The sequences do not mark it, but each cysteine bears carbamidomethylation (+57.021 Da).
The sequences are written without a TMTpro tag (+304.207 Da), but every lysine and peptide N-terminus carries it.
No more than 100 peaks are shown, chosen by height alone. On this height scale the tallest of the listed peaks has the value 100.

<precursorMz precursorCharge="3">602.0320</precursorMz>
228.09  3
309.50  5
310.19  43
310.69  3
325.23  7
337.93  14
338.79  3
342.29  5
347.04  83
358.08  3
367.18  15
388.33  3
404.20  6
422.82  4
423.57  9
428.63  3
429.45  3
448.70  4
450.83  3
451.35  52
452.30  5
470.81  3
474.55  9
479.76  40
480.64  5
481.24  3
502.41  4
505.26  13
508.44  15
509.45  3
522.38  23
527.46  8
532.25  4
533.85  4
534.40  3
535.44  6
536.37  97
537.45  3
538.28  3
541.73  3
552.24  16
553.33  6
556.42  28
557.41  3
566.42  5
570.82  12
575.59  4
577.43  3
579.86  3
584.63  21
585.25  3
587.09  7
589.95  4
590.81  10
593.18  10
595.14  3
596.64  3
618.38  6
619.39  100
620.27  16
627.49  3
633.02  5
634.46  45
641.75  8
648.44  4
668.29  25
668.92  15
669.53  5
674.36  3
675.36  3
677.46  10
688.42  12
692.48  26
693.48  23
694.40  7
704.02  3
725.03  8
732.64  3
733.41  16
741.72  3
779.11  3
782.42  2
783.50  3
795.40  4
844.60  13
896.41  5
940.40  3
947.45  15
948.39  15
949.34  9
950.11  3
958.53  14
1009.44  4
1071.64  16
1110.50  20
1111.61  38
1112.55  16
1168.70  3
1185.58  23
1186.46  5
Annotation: 451.35 y1; 522.38 y2; 619.39 y3; 310.19 y3²⁺; 733.41 y4; 367.18 y4²⁺; 404.20 b1; 505.26 b2; 634.46 b3; 844.60 b5; 958.53 b6; 479.76 b6²⁺; 1071.64 b7; 536.37 b7²⁺; 1185.58 b8; 677.46 b10²⁺; 584.63 b8-H2O²⁺; 452.30 y1 iso1; 620.27 y3 iso1; 1186.46 b8 iso1
Leading candidate: VTEPLNLNPAK
Chance of being right: 99%
Chemical formula: C69[13C]14H140N16[15N]4O23
Monoisotopic mass: 1803.0751 Da
Precursor mass error: -0.5 ppm
Intensity explained: 47%
Bond coverage: 9 of 10
Protein match: N-acylneuraminate cytidylyltransferase (Cmas, Q99KK2)
Location: 188-198
Order not fixed by the main ion series: P4-L5

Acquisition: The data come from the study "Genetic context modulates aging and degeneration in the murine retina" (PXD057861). Biological source: Mus musculus. Experimental condition: material: retina; mixed conditions: nine mouse strains at 4, 12 and 18 months, both sexes, plus pooled carrier channel. The protease here was trypsin. Instrument: Orbitrap Eclipse, CID. Low-resolution MS/MS; allow 0.5 m/z on fragment masses.